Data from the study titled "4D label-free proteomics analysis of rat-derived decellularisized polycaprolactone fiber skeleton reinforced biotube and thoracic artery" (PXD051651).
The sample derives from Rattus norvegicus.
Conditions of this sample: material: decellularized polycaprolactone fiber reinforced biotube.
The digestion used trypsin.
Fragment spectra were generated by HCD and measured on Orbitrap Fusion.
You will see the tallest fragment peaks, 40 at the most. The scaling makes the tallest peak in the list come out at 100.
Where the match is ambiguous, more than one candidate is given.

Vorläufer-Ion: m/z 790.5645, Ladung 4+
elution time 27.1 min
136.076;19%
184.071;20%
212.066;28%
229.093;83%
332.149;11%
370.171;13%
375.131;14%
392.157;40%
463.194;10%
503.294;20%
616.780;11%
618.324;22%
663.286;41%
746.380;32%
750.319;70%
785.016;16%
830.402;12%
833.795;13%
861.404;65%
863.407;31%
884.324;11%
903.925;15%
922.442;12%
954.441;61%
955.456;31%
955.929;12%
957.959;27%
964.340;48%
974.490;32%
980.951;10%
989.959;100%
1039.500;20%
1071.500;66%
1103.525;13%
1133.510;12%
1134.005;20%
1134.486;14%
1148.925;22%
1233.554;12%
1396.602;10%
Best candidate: HSC(+57.02)GDGFC(+57.02)SRPNMC(+57.02)TC(+57.02)PSGQISPSC(+57.02)GSR
Conf.: toss-up, 60%
Could also be: none of these [toss-up, 40%]
Neutral mass: 3158.229 Da
Fragment assignments: 332.149: y6++; 370.171: int(PSGQ); 616.780: y12++; 663.286: y6; 750.319: y7; 833.795: b14++; 863.407: y8; 884.324: b15++; 964.340: b16++; 1148.925: b20++
Likely interfering peptide: NNYATM(+15.99)RPDSTEIDQDTINR (3+, m/z 790.69): 229.093: b2; 392.157: b3; 463.194: b4; 503.294: y4; 618.324: y5; 746.380: y6; 861.404: y7; 974.490: y8; 1103.525: y9